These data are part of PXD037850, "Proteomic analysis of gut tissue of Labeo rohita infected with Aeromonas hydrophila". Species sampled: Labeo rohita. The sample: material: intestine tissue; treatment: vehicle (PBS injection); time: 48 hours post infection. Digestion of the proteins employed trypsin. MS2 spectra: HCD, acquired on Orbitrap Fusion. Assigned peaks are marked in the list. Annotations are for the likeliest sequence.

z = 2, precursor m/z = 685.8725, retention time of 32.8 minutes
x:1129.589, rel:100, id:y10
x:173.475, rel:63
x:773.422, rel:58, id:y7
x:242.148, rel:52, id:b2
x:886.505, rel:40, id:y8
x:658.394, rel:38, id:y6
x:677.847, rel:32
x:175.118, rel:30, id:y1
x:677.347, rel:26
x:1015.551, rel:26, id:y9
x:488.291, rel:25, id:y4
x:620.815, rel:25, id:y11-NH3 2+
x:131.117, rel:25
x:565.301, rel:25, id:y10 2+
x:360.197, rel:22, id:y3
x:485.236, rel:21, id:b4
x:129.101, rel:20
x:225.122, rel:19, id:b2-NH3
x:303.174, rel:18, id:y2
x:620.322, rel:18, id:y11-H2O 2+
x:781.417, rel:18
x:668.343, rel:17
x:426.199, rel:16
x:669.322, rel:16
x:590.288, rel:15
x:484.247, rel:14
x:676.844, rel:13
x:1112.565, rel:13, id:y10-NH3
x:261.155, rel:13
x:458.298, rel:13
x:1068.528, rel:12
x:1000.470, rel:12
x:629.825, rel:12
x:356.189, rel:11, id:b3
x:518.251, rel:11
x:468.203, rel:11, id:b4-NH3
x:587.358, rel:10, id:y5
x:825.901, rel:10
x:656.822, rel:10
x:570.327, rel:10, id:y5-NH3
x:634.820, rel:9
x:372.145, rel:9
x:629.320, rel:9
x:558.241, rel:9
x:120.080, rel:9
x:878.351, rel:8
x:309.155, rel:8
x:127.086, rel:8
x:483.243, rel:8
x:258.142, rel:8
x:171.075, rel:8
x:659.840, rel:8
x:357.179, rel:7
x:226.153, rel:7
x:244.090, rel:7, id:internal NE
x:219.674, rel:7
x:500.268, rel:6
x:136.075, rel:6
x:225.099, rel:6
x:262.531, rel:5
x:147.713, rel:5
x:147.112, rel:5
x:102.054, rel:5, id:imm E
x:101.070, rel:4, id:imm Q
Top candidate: LQNEIDAVKGQR (0.99)
Precursor mass error: -0.7 ppm; Explained intensity: 53%; Bonds covered: 10 of 11; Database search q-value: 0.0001; From protein: Keratin, type II cytoskeletal 8 (H4Q32_012268, A0ABQ8MPB2); Protein's organism: Labeo rohita; Observed mass: 1369.730 Da; Residues the ladder does not order: L1-Q2